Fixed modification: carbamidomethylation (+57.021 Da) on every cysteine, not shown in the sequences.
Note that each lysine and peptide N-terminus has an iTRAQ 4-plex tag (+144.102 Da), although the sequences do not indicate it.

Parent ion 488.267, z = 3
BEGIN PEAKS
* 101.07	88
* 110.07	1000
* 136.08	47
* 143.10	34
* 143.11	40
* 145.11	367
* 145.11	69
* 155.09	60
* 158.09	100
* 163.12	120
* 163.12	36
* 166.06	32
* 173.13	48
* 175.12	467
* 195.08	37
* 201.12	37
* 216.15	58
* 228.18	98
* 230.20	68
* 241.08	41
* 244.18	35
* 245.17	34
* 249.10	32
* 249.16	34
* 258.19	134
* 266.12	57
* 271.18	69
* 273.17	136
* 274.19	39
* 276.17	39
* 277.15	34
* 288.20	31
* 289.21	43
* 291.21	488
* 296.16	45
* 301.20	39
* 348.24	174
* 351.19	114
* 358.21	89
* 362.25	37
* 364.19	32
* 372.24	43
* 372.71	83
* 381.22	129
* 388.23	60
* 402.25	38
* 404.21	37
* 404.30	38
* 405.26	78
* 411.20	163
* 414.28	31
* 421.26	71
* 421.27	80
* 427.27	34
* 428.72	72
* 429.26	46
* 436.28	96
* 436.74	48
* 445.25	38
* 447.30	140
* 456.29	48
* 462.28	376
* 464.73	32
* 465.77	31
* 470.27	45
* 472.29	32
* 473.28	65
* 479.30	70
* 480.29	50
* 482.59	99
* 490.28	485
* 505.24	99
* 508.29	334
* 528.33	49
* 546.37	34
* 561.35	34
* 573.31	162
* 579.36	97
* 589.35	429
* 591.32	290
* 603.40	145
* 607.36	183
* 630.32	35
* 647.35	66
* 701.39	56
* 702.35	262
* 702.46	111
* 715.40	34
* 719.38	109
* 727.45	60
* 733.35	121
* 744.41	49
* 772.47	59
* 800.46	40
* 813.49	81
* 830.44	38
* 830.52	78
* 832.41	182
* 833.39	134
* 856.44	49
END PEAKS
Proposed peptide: LYSVHQEGNK 0.99
PTMs: only the fixed ones
Calculated mass: 1461.7820 Da
Measured neutral mass: 1461.779 Da
Residues whose order the peaks leave open: none
Assignments: imm(Q) = 101.07; imm(H) = 110.07; imm(Y) = 136.08; intact tag = 145.11; a1 = 230.20; b1 = 258.19; int. HQ = 266.12; y1-NH3 = 274.19; y1 = 291.21; y4++ = 296.16; y5-H2O++ = 351.19; b5++ = 372.71; y2-NH3 = 388.23; y2 = 405.26; b2 = 421.26; y6++ = 428.72; b6++ = 436.74; y3-NH3 = 445.25; y3 = 462.28; a3 = 480.29; precursor-NH3+++ = 482.59; b3-H2O = 490.28; b3 = 508.29; y4-H2O = 573.31; a4 = 579.36; b4-H2O = 589.35; y4 = 591.32; b4 = 607.36; y5-NH3 = 702.35; y5 = 719.38; b5 = 744.41; y6 = 856.44

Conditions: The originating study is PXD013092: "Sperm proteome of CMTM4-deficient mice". Biological source: Mus musculus. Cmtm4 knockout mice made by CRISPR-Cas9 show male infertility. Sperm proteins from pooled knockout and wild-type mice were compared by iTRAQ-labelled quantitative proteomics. Sample conditions: material: sperm; itraq mix: Cmtm4 knockout and wild type. Protease: trypsin. Mass spectrometer: Q Exactive.